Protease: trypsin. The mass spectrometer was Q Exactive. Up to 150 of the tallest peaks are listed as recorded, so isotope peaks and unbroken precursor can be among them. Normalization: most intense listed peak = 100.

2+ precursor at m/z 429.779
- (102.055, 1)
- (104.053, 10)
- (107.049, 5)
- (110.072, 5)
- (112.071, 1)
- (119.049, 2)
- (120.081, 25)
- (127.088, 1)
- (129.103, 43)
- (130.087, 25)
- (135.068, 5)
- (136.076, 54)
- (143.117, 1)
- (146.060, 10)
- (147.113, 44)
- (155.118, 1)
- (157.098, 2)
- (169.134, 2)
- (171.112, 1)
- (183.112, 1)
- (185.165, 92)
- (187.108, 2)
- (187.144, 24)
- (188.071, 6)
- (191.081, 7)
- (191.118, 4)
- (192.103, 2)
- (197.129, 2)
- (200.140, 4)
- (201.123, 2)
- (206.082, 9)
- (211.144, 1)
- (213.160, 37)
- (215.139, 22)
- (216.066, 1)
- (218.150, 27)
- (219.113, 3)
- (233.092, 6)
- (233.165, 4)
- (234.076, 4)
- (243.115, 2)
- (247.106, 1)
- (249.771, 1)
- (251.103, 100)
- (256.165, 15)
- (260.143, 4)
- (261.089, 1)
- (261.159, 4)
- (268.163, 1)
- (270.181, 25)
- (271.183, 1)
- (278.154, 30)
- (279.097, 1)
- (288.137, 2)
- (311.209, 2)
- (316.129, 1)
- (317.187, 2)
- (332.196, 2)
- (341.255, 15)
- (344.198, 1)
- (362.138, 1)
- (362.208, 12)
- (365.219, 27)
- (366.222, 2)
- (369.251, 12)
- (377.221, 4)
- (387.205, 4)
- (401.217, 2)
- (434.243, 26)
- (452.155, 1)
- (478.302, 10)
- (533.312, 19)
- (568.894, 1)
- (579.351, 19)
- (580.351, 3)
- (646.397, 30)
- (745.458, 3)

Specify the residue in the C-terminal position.
Lysine (K)

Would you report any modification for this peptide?
Modifications to report: none.

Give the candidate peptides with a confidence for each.
1. LVIVGVMK: 99%

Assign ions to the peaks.
M immonium: 104.05
y1-H2O: 129.10
y1-NH3: 130.09
y1: 147.11
a2: 185.17
b2: 213.16
internal-VGV: 256.17
y2-H2O: 260.14
internal-IVG: 270.18
internal-IVG isotope: 271.18
y2: 278.15
internal-GVM: 288.14
internal-VIVG: 369.25
y3: 377.22
internal-VGVM: 387.21
y4: 434.24
y5: 533.31
y6: 646.40
y7: 745.46

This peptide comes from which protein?
Basic membrane protein (TPE_2259, S6A1J5, Treponema pedis), residues 192 to 199.

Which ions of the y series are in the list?
y1, y2, y3, y4, y5, y6 and y7.

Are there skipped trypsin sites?
The peptide contains none.

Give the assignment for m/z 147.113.
That peak, m/z 147.113, is y1: the last residue (K), charge 1+.